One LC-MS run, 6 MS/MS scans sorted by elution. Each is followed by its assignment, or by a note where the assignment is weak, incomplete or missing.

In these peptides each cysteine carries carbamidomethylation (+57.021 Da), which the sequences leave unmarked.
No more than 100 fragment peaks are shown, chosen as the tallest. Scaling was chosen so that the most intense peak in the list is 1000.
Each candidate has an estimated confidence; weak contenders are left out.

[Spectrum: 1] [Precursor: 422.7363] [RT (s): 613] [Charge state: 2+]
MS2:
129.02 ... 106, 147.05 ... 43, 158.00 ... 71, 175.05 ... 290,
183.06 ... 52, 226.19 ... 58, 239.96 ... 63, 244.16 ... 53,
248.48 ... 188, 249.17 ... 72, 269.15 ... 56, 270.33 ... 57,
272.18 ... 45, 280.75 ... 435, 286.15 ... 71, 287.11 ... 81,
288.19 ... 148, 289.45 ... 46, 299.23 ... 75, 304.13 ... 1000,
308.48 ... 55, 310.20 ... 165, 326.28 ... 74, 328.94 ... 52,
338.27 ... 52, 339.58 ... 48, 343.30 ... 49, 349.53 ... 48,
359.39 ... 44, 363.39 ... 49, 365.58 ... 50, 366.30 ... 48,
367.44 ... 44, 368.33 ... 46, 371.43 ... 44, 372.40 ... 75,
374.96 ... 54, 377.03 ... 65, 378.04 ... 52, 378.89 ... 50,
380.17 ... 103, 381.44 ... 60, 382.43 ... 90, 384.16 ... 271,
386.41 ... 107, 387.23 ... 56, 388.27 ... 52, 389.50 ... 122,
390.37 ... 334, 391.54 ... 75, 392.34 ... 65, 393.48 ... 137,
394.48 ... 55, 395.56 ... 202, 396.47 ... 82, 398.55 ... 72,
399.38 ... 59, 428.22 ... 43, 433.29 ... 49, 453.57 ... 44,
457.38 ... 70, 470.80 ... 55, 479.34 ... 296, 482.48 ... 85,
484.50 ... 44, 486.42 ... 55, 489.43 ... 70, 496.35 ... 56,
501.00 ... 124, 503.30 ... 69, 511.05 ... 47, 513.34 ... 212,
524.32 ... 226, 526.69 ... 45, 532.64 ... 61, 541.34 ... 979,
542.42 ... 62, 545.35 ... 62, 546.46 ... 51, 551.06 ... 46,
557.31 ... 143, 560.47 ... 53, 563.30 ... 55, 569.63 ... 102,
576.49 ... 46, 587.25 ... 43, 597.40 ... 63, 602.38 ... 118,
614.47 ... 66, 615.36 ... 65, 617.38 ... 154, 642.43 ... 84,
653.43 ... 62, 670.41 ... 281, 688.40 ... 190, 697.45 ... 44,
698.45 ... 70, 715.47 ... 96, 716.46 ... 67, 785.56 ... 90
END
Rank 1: RAALEER (confidence 90%)
Formula: C34H61N13O12
Observed mass: 843.458 Da
Annotated peaks: 175.05 (y1), 286.15 (y2-18), 299.23 (b3), 304.13 (y2), 433.29 (y3), 513.34 (a5), 524.32 (b5-17), 541.34 (b5), 542.42 (b5 13C), 617.38 (y5), 642.43 (a6), 670.41 (b6), 688.40 (y6)

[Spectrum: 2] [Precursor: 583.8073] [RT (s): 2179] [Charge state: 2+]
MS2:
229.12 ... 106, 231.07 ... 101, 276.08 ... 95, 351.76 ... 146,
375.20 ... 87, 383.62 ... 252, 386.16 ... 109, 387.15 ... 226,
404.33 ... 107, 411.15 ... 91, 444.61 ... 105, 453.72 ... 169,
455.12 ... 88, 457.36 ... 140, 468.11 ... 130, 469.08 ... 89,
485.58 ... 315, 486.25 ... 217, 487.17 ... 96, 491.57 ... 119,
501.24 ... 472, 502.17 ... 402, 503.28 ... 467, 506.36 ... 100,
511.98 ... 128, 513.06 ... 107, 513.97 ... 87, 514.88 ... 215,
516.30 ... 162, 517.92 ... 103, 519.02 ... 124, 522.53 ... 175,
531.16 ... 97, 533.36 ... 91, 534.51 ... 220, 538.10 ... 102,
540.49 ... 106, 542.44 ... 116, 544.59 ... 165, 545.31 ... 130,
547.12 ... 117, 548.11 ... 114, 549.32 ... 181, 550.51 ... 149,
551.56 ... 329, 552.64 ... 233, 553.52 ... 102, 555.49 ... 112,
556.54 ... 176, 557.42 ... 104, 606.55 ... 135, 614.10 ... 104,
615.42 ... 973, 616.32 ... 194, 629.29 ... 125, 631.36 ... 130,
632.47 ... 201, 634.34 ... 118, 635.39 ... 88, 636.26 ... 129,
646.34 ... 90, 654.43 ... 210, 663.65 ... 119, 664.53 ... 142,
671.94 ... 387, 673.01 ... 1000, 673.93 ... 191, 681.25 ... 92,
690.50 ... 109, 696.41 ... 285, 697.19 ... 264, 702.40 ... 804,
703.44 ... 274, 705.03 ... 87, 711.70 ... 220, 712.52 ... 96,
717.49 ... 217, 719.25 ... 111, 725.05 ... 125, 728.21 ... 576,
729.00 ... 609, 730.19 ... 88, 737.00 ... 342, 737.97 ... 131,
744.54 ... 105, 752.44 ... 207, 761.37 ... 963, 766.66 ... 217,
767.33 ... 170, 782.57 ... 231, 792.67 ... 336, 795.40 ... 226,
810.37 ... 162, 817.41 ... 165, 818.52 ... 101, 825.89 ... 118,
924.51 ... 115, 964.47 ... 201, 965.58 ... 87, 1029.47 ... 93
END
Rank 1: no confident match
Observed mass: 1165.600 Da

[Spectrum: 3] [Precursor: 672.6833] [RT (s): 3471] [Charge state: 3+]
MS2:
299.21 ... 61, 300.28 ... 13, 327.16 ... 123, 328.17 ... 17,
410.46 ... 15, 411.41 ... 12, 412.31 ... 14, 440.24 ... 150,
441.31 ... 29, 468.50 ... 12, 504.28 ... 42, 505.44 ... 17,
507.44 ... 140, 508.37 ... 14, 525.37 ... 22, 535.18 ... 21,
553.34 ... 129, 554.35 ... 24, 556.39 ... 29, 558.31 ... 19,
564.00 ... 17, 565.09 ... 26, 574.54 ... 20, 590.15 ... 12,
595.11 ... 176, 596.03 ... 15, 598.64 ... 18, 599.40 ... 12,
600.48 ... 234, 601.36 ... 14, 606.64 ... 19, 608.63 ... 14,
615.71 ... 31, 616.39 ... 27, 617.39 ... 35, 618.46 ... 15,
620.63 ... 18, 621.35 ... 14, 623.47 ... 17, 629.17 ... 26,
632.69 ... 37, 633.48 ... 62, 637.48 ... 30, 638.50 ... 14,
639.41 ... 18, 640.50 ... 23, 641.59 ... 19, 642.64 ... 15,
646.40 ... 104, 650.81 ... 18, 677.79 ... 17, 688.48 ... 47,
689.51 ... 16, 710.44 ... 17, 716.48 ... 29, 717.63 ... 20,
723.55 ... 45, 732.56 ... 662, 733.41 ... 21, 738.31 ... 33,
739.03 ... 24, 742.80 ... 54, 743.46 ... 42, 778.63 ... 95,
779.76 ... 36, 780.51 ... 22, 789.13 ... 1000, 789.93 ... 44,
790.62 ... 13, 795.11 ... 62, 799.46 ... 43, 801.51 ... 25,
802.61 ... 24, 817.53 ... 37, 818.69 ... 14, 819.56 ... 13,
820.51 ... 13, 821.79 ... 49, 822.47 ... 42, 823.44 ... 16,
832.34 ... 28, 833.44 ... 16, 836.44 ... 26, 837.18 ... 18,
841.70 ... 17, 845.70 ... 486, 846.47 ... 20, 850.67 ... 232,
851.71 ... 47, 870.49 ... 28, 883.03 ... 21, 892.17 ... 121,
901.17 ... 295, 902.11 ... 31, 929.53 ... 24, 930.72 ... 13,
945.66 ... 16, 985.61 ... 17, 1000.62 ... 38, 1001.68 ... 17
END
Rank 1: not identified
Observed mass: 2015.028 Da

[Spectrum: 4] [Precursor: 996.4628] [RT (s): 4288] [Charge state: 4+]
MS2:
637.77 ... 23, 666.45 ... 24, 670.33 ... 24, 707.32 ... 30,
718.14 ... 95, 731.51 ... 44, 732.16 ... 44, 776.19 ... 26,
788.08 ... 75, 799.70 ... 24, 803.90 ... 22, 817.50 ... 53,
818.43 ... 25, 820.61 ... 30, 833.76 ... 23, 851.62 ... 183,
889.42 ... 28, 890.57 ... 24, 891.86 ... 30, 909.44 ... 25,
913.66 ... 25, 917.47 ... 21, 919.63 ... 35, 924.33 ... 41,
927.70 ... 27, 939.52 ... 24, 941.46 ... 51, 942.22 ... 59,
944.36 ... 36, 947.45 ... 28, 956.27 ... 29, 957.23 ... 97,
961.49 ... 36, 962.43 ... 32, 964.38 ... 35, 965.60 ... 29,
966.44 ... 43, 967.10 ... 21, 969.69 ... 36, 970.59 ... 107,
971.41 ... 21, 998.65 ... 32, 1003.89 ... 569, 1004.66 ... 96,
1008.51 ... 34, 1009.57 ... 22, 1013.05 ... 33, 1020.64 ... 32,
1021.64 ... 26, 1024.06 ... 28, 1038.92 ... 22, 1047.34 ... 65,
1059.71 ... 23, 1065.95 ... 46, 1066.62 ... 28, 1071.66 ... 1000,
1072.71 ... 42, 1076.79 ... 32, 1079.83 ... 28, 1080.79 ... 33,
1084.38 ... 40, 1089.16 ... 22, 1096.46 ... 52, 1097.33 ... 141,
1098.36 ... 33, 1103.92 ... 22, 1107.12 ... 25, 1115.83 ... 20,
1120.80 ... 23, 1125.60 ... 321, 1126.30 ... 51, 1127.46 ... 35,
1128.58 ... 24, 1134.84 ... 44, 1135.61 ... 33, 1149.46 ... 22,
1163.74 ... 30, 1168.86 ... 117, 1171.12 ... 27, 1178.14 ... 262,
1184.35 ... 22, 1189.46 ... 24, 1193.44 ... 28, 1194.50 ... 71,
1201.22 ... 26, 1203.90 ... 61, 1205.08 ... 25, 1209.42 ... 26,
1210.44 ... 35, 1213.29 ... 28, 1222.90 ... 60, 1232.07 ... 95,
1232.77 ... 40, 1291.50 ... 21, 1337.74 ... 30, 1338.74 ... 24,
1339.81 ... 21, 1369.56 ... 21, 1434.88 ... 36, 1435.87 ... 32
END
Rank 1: no peptide assigned
Observed mass: 3981.822 Da

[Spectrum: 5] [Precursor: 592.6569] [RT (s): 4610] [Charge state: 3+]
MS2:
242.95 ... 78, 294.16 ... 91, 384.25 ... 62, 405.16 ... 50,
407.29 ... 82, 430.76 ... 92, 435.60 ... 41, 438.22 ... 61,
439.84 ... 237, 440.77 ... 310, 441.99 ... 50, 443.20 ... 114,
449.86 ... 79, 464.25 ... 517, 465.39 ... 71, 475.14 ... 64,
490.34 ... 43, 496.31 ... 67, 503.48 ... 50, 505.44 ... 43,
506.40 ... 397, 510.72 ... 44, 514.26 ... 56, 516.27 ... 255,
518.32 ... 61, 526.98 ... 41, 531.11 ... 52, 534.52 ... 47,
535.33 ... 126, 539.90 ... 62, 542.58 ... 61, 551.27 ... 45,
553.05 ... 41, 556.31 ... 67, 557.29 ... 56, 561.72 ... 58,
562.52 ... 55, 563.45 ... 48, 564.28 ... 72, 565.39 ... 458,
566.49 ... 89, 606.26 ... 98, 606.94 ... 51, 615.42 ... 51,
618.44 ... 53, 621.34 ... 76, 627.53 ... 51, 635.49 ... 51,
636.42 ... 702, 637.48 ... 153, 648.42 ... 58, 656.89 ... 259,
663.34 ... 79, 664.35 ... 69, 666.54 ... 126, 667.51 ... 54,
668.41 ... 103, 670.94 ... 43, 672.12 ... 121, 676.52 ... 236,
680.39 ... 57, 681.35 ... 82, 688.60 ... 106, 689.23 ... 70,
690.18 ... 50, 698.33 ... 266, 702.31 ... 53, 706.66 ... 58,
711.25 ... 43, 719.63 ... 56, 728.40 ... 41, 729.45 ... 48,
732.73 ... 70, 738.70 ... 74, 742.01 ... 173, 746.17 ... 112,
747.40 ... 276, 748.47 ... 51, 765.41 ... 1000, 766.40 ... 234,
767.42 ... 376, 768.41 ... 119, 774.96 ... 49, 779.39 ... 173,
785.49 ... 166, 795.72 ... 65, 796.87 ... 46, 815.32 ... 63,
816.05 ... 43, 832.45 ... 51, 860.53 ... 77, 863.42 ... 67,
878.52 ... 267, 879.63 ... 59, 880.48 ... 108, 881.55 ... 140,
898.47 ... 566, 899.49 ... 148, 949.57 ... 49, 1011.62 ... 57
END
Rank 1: LNNNEISILEATGLFK (confidence 99%)
Formula: C79H130N20O26
Observed mass: 1774.949 Da
Annotated peaks: 294.16 (y2), 407.29 (y3), 430.76 (y8-18^2+), 438.22 (b4-18), 439.84 (y8^2+), 440.77 (b8-18^2+), 464.25 (y4), 465.39 (y4 13C), 496.31 (y9^2+), 506.40 (b9^2+), 565.39 (y5), 566.49 (y5 13C), 606.26 (b11^2+), 636.42 (y6), 637.48 (y6 13C), 656.89 (b12^2+), 676.52 (b13-18^2+), 680.39 (b6-18), 681.35 (b6-17), 698.33 (b6), 742.01 (b14^2+), 747.40 (y7-18), 765.41 (y7), 766.40 (y7 13C), 767.42 (b7-18), 774.96 (y14^2+), 785.49 (b7), 878.52 (y8), 879.63 (y8 13C), 880.48 (b8-18), 898.47 (b8), 899.49 (b8 13C), 1011.62 (b9)

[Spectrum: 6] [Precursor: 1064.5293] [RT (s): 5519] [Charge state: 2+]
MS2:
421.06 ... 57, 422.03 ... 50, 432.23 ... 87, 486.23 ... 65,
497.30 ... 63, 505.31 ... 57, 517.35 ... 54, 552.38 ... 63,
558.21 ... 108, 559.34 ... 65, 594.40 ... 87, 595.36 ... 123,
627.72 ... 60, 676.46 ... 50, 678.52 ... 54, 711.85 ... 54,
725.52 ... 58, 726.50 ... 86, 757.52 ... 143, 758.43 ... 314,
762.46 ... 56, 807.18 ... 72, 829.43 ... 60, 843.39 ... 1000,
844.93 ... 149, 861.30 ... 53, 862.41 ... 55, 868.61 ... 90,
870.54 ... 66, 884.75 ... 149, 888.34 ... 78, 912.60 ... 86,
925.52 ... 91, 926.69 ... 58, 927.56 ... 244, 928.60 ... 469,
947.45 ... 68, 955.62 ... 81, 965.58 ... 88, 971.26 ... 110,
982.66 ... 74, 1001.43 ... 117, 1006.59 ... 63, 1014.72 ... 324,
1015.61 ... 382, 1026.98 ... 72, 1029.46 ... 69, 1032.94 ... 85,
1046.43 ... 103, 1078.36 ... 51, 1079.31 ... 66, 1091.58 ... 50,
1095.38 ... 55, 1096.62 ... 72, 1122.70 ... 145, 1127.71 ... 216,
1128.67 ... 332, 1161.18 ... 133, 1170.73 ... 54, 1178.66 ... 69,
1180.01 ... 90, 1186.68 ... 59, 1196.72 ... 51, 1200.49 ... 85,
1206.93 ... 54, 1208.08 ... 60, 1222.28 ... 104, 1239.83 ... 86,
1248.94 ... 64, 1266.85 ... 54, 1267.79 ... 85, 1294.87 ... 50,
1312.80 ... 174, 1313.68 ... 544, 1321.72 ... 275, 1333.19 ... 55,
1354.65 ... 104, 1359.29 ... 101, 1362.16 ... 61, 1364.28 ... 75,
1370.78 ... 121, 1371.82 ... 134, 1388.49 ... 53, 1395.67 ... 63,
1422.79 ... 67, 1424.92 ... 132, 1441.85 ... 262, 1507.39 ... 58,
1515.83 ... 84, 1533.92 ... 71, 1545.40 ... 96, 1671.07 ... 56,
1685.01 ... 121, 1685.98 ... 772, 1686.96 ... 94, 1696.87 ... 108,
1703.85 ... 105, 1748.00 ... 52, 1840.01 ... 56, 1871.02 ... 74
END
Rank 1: unidentified
Observed mass: 2127.044 Da

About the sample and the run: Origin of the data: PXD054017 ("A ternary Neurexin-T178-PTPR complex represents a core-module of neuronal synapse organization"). The study's record names Mus musculus and Rattus norvegicus. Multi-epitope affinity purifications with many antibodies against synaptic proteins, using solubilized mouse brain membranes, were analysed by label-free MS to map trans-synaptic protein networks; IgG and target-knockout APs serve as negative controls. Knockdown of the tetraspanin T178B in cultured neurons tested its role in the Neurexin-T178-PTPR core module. Conditions of this sample: material: brain membrane fraction; treatment: affinity purification with anti-NRX1-3; method: Orbitrap Elite, CID top10. Peptides were generated by digestion with trypsin. MS2 fragmentation method: CID. Low-resolution MS/MS; allow 0.5 m/z on fragment masses.